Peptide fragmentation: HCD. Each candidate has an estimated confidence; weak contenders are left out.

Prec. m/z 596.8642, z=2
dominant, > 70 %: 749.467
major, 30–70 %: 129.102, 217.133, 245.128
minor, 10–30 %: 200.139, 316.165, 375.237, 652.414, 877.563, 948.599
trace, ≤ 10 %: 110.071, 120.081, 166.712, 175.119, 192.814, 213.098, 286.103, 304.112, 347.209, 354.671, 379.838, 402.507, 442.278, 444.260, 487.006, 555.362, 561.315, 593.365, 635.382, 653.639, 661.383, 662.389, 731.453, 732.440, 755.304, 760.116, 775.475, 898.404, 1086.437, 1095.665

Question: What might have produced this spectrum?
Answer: PFAKPPLGPLR, very high, 99%

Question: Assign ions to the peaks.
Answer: y7 749.47 | a2 217.13 | b2 245.13 | b3 316.17 | int AK 200.14 | y9 948.60 | y7²⁺ 375.24 | y6 652.41 | y8 877.56 | y7-NH3 732.44 | b4 444.26 | y10 1095.67 | y1 175.12 | immonium F 120.08 | y4 442.28 | y5 555.36 | y6-NH3 635.38 | int FAK 347.21

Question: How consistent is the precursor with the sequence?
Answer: m/z (calc) = 596.8637; error = +0.9 ppm.

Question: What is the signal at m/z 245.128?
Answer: The peak at m/z 245.128 comes from b2, that is, the first 2 residues (PF), charge 1+.